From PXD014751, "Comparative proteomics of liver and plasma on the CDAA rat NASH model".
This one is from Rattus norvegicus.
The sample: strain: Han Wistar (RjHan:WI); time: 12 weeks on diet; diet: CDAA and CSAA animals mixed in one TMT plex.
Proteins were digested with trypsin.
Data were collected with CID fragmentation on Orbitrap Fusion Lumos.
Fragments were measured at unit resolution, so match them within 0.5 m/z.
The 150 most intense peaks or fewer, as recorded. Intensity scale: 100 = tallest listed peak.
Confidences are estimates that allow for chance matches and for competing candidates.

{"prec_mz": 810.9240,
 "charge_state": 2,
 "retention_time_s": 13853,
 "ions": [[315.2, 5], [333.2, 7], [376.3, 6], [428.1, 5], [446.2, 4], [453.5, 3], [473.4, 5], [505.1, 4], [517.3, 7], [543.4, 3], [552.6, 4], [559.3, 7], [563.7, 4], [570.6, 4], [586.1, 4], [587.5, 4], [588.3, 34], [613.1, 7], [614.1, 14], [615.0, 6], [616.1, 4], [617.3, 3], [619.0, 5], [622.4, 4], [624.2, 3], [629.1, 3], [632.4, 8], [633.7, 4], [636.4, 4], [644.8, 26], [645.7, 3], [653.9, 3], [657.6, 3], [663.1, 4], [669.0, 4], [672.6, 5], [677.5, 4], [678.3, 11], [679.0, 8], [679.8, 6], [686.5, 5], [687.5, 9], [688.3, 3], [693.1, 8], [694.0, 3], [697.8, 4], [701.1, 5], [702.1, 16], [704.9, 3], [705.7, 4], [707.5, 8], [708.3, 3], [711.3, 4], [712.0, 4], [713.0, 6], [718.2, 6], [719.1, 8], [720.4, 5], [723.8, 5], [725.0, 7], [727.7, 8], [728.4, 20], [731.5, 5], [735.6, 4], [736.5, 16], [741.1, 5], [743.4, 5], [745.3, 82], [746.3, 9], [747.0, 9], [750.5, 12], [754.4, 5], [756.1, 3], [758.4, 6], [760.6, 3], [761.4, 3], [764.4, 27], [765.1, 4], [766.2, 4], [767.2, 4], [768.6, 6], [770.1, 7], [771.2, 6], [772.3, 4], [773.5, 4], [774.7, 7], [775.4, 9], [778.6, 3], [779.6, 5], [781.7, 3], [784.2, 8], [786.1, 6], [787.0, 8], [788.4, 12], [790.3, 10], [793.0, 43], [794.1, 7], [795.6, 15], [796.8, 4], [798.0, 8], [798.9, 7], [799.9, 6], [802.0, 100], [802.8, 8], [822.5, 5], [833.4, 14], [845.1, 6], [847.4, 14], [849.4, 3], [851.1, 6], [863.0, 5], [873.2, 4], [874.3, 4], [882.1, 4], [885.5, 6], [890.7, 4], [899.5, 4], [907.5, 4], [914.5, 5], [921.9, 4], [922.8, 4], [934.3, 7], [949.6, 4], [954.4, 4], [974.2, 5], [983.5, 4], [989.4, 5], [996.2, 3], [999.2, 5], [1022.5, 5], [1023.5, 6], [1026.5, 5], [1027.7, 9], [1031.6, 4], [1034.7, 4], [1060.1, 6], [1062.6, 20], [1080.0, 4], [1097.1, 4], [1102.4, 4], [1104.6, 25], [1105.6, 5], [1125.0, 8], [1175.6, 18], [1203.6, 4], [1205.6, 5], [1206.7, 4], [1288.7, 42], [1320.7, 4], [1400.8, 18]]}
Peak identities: y3 +NSL 333.2, y4 +L 446.2, y5 +L 559.3, y6 +Q 687.5, y7 +T 788.4, y13 1320.7, b7 833.4, b9 +TQ 1062.6, b10 +L 1175.6, b11 +L 1288.7, prec-18(2+) 802.0, y6 13C 688.3
Interpretation: [TMT6plex]-AGGTGEMTQLLNSL, secure, 99%
Share of listed intensity explained: 19%
Cleavages seen: 6 of 13
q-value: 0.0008
From protein: Fructose-1,6-bisphosphatase 1 (Fbp1, P19112)
Protein positions: 25-38